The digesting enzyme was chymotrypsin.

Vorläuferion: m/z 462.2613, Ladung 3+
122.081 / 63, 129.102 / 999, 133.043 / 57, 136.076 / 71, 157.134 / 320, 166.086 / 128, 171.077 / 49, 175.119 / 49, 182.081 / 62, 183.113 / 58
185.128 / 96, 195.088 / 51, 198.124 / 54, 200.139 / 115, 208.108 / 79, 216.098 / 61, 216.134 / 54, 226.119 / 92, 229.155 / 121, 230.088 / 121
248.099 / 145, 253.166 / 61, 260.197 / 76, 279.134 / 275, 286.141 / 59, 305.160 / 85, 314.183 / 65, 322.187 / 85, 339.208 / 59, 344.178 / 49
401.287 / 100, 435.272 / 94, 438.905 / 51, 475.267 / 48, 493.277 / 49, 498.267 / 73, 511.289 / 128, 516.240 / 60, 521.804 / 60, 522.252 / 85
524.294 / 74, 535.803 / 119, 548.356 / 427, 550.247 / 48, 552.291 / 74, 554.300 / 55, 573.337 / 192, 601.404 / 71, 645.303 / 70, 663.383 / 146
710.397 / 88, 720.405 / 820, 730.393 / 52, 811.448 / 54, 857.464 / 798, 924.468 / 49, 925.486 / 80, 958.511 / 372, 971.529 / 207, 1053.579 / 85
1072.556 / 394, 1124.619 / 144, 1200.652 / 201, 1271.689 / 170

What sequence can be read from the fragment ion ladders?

Precursor m/z = 462.2613, charge = 3+, neutral mass = 1383.762 Da.

Reading the y ions from the C-terminus, with water plus a proton (19.018) as the start:
y1 166.086: +147.068 = F
y2 322.187: +156.101 = R
y3 435.272: +113.085 = L/I
y4 548.356: +113.084 = L/I
y5 663.383: +115.027 = D
y6 720.405: +57.022 = G
y7 857.464: +137.059 = H
y8 958.511: +101.047 = T
y9 1072.556: +114.045 = N
y10 1200.652: +128.096 = K
y11 1271.689: +71.037 = A
End of the y ladder to MH+: 113.08 = L/I

Peptide matched to the spectrum: LAKNTHGDIIRF, computed mass 1383.762 Da. The steps do not tell L from I, so the letters chosen there are not shown by the ladders.

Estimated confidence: very strong
Fragment annotation: 166.086 y1; 322.187 y2; 435.272 y3; 548.356 y4; 663.383 y5; 720.405 y6; 857.464 y7; 958.511 y8; 1072.556 y9; 1200.652 y10; 1271.689 y11; 185.128 b2; 305.160 y2-NH3; 511.289 b5-NH3; 157.134 a2; 195.088 int HG; 200.139 int AK; 216.098 int NT; 286.141 int GDI; 314.183 int AKN